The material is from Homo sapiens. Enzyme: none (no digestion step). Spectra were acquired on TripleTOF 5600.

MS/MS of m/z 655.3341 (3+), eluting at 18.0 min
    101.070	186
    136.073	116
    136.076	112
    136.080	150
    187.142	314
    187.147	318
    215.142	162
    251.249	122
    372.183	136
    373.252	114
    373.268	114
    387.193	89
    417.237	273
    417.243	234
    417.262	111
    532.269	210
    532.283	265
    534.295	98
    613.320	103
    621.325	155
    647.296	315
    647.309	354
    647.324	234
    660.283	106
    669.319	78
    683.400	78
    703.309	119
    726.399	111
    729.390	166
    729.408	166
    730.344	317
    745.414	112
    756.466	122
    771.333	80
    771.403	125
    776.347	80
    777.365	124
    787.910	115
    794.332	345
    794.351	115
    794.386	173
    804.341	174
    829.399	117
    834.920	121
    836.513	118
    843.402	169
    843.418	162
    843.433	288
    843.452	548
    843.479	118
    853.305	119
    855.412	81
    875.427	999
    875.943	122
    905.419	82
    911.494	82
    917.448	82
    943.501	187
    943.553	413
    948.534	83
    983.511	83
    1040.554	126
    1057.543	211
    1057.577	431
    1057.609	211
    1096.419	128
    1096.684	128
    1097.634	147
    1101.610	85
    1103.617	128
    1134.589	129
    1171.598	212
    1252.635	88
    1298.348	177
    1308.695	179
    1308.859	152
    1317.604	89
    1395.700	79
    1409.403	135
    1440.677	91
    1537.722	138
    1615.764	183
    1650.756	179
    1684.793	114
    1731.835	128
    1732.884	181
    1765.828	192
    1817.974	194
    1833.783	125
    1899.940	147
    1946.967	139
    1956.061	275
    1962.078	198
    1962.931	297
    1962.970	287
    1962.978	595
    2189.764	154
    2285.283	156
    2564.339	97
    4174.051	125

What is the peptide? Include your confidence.
TIVLRGSTDNLM(ox)DDIER, very high

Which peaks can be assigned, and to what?
- a2, 187.14
- b2, 215.14
- y3, 417.24
- y4, 532.27
- y5, 647.30
- y6-CH4SO, 730.34
- y6-H2O, 776.35
- y6, 794.33
- y7-CH4SO, 843.42
- y15++, 875.43
- y15++ 13C, 875.94
- b9, 943.50
- b10-NH3, 1040.55
- b10, 1057.58
- y13, 1537.72
- y14, 1650.76
- y15-H2O, 1731.84

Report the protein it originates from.
T-complex protein 1 subunit theta (CCT8, P50990), residues 374 to 390.

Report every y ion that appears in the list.
y3, y4, y5, y6, y13, y14 and y15.